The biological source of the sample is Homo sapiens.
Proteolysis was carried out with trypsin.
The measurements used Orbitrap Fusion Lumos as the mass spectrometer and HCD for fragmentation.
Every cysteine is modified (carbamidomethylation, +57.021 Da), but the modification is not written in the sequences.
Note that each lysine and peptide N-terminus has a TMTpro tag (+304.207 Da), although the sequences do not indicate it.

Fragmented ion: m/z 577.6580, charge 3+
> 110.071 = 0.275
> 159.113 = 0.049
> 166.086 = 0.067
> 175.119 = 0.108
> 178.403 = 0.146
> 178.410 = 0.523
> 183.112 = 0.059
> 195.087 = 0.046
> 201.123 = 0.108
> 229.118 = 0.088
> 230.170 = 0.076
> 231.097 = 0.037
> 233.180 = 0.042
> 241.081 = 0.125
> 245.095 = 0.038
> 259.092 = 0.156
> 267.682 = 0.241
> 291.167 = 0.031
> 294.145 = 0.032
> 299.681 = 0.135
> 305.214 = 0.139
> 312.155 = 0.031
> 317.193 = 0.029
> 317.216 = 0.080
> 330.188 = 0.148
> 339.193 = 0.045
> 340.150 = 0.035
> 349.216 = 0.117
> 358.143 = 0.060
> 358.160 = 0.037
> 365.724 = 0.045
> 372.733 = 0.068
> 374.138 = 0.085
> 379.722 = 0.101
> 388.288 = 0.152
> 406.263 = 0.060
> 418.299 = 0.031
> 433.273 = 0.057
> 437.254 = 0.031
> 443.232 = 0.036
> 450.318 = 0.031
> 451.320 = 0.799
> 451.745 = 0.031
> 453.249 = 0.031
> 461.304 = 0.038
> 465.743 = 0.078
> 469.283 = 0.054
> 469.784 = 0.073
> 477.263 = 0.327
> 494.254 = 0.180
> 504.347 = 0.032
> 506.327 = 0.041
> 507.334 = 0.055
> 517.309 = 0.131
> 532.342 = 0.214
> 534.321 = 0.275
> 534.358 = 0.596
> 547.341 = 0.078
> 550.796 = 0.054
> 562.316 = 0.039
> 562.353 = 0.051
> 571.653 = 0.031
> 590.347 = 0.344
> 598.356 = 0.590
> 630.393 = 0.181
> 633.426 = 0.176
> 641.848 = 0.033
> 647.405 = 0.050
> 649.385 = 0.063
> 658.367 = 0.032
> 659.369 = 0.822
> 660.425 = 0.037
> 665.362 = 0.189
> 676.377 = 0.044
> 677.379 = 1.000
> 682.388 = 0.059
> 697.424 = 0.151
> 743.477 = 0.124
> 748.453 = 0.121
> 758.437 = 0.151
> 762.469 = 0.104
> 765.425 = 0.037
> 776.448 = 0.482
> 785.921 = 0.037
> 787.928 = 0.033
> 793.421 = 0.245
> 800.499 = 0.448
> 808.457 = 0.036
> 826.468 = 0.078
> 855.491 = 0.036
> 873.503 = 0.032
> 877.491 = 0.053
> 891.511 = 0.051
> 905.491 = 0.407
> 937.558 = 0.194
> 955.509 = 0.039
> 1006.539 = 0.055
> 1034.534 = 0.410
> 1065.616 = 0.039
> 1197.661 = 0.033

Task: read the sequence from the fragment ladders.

In neutral form, the 3+ precursor at m/z 577.6580 has a mass of 1729.952 Da.

y fragments, read from the C-terminus, starting with one water and one proton (19.018):
y1 451.320: +432.302 = K(+304.21)
y2 598.356: +147.036 = M(+15.99)
y3 697.424: +99.068 = V
y4 826.468: +129.044 = E
y5 955.509: +129.041 = E
Difference between MH+ and the last y ion: 775.45 = a gap, not read here

b ions: N-terminus first, starting mass one proton (1.007):
b2 477.263: +476.256 = a gap that may be D + G, after taking off the terminal +304.21 (this step gives no order)
b3 590.347: +113.084 = L/I
b4 677.379: +87.032 = S
b5 776.448: +99.069 = V
b6 905.491: +129.043 = E
b7 1034.534: +129.043 = E
Interval from the last b ion to the full peptide (MH+ less H2O): 678.41 = a gap, not read here

The steps fix [476.256]LSVEEVM[Oxidation]K, where a mass stands for residues that they leave open. I and L are not distinguished.

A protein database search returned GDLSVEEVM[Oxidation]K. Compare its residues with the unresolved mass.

Gap 476.256 -> [TMTpro]-GD (476.256)
Peptide mass: 1729.942 Da (calculated).

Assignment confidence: high, 90%
Matched peaks:
183.112,internal-LS-H2O
201.123,internal-LS
229.118,internal-DL
231.097,internal-EE-CO
241.081,internal-EE-H2O
259.092,internal-EE
267.682,y2-CH4SO++
291.167,y2-NH3++
299.681,y2++
305.214,intact tag
317.216,y3-CH4SO++
340.150,internal-VEE-H2O
349.216,y3++
358.160,internal-VEE
451.320,y1+
477.263,b2+
534.358,y2-CH4SO+
562.353,a3+
571.653,p-H2O+++
590.347,b3+
598.356,y2+
633.426,y3-CH4SO+
649.385,a4+
659.369,b4-H2O+
677.379,b4+
697.424,y3+
748.453,a5+
758.437,b5-H2O+
762.469,y4-CH4SO+
776.448,b5+
808.457,y4-H2O+
826.468,y4+
877.491,a6+
891.511,y5-CH4SO+
905.491,b6+
955.509,y5+
1006.539,a7+
1034.534,b7+
Probable co-eluting peptide: TQMQHGLISIAAR [z=3] - y1+ 175.119, y3+ 317.193, y5+ 517.309, b2+ 534.321, y6+ 630.393, b3+ 665.362, y7+ 743.477, b4+ 793.421, y8+ 800.499, y9+ 937.558, y10+ 1065.616